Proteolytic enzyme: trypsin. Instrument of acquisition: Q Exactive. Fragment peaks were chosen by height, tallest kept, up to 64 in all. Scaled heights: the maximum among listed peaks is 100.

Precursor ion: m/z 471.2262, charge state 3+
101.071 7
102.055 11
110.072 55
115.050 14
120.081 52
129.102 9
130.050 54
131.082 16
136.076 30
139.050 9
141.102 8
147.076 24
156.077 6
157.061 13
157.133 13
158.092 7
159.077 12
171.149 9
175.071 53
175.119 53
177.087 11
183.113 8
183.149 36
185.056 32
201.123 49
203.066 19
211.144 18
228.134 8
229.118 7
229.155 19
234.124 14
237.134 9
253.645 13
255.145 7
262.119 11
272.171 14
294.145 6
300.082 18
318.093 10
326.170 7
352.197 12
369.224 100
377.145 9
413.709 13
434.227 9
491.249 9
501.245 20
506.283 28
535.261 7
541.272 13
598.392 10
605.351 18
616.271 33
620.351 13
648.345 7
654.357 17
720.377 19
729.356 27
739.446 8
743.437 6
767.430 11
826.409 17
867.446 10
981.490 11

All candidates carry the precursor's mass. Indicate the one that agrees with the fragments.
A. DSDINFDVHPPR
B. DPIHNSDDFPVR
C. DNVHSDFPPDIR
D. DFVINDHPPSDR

Which one? A, DSDINFDVHPPR. b and y ions matched: 13 for A, 2 for B, 1 for C and 1 for D.

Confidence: confident
Annotation:
110.07 → imm H
120.08 → imm F
158.09 → y1-NH3
175.07 → a2
175.12 → y1
185.06 → b2-H2O
201.12 → internal DI-CO
203.07 → b2
228.13 → internal IN
229.12 → internal DI
234.12 → internal NF-CO
237.13 → internal VH
253.65 → y4++
255.15 → y2-NH3
262.12 → internal NF
272.17 → y2
300.08 → b3-H2O
318.09 → b3
352.20 → y3-NH3
369.22 → y3
377.15 → internal NFD
434.23 → y7++
491.25 → y8++
506.28 → y4
605.35 → y5
720.38 → y6
867.45 → y7
981.49 → y8